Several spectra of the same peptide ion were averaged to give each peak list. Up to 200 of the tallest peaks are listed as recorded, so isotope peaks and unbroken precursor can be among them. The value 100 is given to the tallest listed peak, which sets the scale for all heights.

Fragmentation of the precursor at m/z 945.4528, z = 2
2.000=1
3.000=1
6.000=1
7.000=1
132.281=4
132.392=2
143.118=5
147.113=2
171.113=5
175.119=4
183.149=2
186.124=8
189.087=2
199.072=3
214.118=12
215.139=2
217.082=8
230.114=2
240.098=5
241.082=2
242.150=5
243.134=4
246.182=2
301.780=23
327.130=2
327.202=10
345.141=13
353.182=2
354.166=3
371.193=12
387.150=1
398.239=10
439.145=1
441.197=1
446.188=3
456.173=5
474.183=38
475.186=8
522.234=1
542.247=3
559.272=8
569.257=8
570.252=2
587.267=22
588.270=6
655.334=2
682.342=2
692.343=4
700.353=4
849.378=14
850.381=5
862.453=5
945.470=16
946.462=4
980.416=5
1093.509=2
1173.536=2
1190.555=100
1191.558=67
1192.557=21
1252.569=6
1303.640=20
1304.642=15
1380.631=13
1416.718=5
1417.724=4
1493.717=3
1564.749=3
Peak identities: y1 (175.119), a2 (189.087), b2-H2O (199.072), int(EI-CO) (215.139), b2 (217.082), int(EI) (243.134), b3-H2O (327.130), b3 (345.141), int(QEI-H2O) (353.182), int(QEI) (371.193), int(EQE) (387.150), a4 (446.188), b4-H2O (456.173), b4 (474.183), b4 iso1 (475.186), y4 (522.234), a5 (559.272), b5-H2O (569.257), b5-H2O iso1 (570.252), b5 (587.267), b5 iso1 (588.270), b6-H2O (682.342), b6 (700.353), y7 (849.378), y7 iso1 (850.381), y8 (980.416), y9 (1093.509), y10-NH3 (1173.536), y10 (1190.555), y10 iso1 (1191.558), y10 iso2 (1192.557), y11 (1303.640), y11 iso1 (1304.642), y12 (1416.718), y12 iso1 (1417.724)
Best match: SEQEIIPLMPTEEMSR (confidence 0.99)
Modifications: none
Chemical formula: C79H132N20O29S2
Monoisotopic mass: 1888.8911 Da
Bond coverage: 10 of 15
Protein: Mannosyl-D-glycerate transport/metabolism system repressor MngR (mngR, P13669)
Location: 176-191

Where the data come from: Sample: Escherichia coli. Fragmentation used: HCD.